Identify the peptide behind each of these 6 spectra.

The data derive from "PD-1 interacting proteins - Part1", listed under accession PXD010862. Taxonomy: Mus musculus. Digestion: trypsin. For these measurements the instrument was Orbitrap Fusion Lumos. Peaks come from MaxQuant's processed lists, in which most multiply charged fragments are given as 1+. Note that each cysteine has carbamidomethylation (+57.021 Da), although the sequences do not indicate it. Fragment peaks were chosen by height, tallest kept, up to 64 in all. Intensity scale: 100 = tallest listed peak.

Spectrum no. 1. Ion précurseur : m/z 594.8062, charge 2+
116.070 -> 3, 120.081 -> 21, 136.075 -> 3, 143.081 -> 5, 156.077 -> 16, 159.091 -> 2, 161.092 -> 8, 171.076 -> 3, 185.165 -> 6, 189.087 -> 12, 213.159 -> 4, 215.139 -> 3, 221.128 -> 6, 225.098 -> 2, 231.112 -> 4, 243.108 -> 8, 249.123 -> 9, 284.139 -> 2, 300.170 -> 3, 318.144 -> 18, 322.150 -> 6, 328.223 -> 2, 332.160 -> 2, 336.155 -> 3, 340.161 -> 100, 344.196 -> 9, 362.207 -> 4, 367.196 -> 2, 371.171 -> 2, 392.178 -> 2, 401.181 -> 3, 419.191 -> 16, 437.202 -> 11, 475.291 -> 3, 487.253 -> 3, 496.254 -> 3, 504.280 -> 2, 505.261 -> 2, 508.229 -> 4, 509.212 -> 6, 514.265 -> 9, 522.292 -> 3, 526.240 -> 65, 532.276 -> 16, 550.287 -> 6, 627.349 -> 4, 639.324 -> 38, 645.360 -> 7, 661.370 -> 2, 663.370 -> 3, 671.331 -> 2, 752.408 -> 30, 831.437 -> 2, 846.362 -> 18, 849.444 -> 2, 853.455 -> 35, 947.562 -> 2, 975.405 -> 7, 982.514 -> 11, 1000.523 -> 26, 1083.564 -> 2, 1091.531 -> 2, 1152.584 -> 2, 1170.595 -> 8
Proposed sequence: STFTLLWPSH (confidence 99%)
Mods: none
Theoretical neutral mass: 1187.5975 Da
Precursor error: +0.3 ppm
Order taken from the database: S1-T2
Fragment annotation: 120.081 [imm F]; 156.077 [y(1)]; 159.091 [imm W]; 161.092 [a(2)]; 171.076 [b(2)-18]; 189.087 [b(2)]; 215.139 [int. TL]; 221.128 [int. TF-28]; 225.098 [y(2)-18]; 231.112 [int. TF-18]; 243.108 [y(2)]; 249.123 [int. TF]; 284.139 [int. WP]; 300.170 [int. LW]; 318.144 [b(3)-18]; 322.150 [y(3)-18]; 328.223 [int. TLL]; 336.155 [b(3)]; 340.161 [y(3)]; 344.196 [int. FTL-18]; 362.207 [int. FTL]; 371.171 [int. WPS]; 419.191 [b(4)-18]; 437.202 [b(4)]; 475.291 [int. FTLL]; 508.229 [y(4)-18]; 522.292 [a(5)]; 526.240 [y(4)]; 532.276 [b(5)-18]; 550.287 [b(5)]; 639.324 [y(5)]; 645.360 [b(6)-18]; 663.370 [b(6)]; 752.408 [y(6)]; 831.437 [b(7)-18]; 849.444 [b(7)]; 853.455 [y(7)]; 982.514 [y(8)-18]; 1000.523 [y(8)]; 1083.564 [y(9)-18]

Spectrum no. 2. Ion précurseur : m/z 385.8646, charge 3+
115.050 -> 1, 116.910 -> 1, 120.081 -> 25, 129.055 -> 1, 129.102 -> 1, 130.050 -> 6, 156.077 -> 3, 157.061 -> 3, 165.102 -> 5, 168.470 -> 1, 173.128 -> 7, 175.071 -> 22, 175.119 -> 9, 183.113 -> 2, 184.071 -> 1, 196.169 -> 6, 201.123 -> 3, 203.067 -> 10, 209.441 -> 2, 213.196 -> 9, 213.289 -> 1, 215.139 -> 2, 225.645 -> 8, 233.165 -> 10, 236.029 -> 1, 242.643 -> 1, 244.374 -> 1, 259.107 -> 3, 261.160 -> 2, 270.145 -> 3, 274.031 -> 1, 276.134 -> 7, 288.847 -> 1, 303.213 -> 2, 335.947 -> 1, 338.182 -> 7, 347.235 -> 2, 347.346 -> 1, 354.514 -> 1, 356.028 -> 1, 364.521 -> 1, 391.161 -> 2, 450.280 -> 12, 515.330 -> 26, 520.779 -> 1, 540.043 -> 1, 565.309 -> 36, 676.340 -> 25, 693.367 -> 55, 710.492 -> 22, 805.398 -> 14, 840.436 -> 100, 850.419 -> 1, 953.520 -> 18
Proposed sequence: DSLFQDFKR (confidence 99%)
Mods: none
Theoretical neutral mass: 1154.5720 Da
Precursor error: -0.0 ppm
Order taken from the database: none
Fragment annotation: 120.081 [imm F]; 173.128 [int. SL-28]; 175.071 [a(2)]; 175.119 [y(1)]; 183.113 [int. SL-18]; 201.123 [int. SL]; 203.067 [b(2)]; 225.645 [y(3)^2]; 233.165 [int. LF-28]; 261.160 [int. LF]; 276.134 [int. FQ]; 303.213 [y(2)]; 338.182 [y(5)-18^2]; 391.161 [int. FQD]; 450.280 [y(3)]; 520.779 [y(8)^2]; 565.309 [y(4)]; 676.340 [y(5)-17]; 693.367 [y(5)]; 840.436 [y(6)]; 953.520 [y(7)]

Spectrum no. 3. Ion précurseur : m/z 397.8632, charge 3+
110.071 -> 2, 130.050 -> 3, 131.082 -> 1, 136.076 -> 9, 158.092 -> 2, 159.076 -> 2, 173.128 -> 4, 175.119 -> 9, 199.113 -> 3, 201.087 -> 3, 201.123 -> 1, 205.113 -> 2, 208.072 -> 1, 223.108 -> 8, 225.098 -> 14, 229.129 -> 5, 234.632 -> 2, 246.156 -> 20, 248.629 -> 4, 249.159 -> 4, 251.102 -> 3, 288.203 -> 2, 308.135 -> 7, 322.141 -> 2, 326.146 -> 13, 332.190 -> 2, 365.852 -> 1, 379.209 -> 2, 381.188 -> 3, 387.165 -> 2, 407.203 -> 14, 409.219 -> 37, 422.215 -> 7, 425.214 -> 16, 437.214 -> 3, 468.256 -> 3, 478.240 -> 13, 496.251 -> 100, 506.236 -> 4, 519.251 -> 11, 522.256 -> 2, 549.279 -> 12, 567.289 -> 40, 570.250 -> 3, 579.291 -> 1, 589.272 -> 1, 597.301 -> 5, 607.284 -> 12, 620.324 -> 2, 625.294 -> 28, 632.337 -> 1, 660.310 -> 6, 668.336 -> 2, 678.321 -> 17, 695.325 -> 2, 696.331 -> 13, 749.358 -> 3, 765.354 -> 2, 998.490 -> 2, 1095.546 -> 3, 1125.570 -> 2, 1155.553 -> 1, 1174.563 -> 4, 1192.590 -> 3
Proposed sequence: SHTVAEASYAR (confidence 99%)
Mods: none
Theoretical neutral mass: 1190.5680 Da
Precursor error: -0.2 ppm
Order taken from the database: S1-H2
Fragment annotation: 110.071 [imm H]; 131.082 [int. AS-28]; 136.076 [imm Y]; 158.092 [y(1)-17]; 159.076 [int. AS]; 173.128 [int. TV-28]; 175.119 [y(1)]; 201.087 [int. AE]; 201.123 [int. TV]; 205.113 [y(3)^2]; 223.108 [int. SY-28]; 225.098 [b(2)]; 229.129 [y(2)-17]; 246.156 [y(2)]; 248.629 [b(5)^2]; 251.102 [int. SY]; 308.135 [b(3)-18]; 322.141 [int. ASY]; 326.146 [b(3)]; 407.203 [b(4)-18]; 409.219 [y(3)]; 425.214 [b(4)]; 468.256 [a(5)]; 478.240 [b(5)-18]; 496.251 [b(5)]; 549.279 [y(5)-18]; 567.289 [y(5)]; 597.301 [a(6)]; 607.284 [b(6)-18]; 625.294 [b(6)]; 668.336 [a(7)]; 678.321 [b(7)-18]; 696.331 [b(7)]; 749.358 [y(7)-18]; 765.354 [b(8)-18]

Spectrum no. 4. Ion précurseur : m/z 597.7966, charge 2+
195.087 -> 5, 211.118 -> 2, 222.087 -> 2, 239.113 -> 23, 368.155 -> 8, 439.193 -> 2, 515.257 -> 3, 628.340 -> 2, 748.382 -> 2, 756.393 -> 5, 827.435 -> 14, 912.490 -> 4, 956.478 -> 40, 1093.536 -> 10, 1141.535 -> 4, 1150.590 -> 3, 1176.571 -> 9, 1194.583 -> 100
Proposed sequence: HTEAPGQLEGR (confidence 85%)
Mods: none
Theoretical neutral mass: 1193.5789 Da
Precursor error: -0.2 ppm
Order taken from the database: H1-T2, P5-R11
Fragment annotation: 211.118 [a(2)]; 239.113 [b(2)]; 368.155 [b(3)]; 439.193 [b(4)]; 756.393 [y(7)]; 827.435 [y(8)]; 956.478 [y(9)]; 1194.583 [p]

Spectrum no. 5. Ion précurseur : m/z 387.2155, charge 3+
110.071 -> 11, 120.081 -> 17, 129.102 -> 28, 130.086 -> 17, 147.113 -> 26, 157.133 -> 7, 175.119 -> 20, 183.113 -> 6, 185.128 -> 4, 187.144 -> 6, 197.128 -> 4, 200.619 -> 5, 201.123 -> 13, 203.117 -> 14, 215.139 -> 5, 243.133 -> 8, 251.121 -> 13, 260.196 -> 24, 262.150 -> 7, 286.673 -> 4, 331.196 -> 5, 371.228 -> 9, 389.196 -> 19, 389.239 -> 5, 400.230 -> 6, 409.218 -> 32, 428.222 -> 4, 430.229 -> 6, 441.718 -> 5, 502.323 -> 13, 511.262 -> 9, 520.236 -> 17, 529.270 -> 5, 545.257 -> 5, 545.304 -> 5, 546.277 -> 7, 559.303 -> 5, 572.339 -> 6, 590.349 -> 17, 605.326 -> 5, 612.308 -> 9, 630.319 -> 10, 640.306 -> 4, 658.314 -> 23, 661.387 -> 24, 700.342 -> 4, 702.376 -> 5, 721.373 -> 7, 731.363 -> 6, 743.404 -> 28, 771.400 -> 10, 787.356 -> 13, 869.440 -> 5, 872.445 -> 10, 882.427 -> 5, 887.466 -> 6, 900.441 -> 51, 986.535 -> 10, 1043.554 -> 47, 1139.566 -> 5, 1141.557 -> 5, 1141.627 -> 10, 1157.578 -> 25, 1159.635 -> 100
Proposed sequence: RKDEELEIK (confidence 95%)
Mods: none
Theoretical neutral mass: 1158.6245 Da
Precursor error: +0.2 ppm
Order taken from the database: R1-D3
Fragment annotation: 129.102 [y(1)-18]; 130.086 [y(1)-17]; 147.113 [y(1)]; 200.619 [b(3)^2]; 260.196 [y(2)]; 371.228 [y(3)-18]; 389.239 [y(3)]; 400.230 [b(3)]; 441.718 [b(7)-18^2]; 502.323 [y(4)]; 511.262 [b(4)-18]; 529.270 [b(4)]; 630.319 [a(5)]; 640.306 [b(5)-18]; 658.314 [b(5)]; 743.404 [a(6)]; 771.400 [b(6)]; 872.445 [a(7)]; 882.427 [b(7)-18]; 900.441 [b(7)]; 1159.635 [p]

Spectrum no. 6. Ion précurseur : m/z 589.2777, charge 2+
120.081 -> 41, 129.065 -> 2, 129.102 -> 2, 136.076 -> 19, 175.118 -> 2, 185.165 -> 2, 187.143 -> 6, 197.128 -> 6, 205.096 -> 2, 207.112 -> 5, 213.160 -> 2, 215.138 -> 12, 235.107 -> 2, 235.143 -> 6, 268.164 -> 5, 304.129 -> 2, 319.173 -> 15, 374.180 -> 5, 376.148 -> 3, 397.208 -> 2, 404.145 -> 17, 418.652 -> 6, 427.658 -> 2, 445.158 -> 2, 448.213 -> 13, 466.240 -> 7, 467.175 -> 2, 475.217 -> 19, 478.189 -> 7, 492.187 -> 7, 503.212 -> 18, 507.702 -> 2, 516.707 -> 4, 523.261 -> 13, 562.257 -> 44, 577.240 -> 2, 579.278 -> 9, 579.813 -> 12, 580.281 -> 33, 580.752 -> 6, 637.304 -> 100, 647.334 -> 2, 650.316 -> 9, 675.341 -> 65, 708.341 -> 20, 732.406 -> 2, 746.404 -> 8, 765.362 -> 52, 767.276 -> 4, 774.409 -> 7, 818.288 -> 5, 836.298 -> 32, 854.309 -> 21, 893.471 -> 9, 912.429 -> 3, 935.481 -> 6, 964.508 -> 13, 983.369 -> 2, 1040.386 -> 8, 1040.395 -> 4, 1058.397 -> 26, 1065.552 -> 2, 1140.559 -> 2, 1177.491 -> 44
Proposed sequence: [Gln->pyro-Glu]-QEYVLNESGR (confidence 99%)
Mods: cyclisation to pyroglutamate on the N-terminus
Theoretical neutral mass: 1176.5411 Da
Precursor error: -0.2 ppm
Order taken from the database: Q1-Y3, S8-G9
Fragment annotation: 136.076 [imm Y]; 175.118 [y(1)]; 319.173 [y(3)]; 376.148 [a(3)]; 404.145 [b(3)]; 448.213 [y(4)]; 475.217 [a(4)]; 503.212 [b(4)]; 562.257 [y(5)]; 675.341 [y(6)]; 774.409 [y(7)]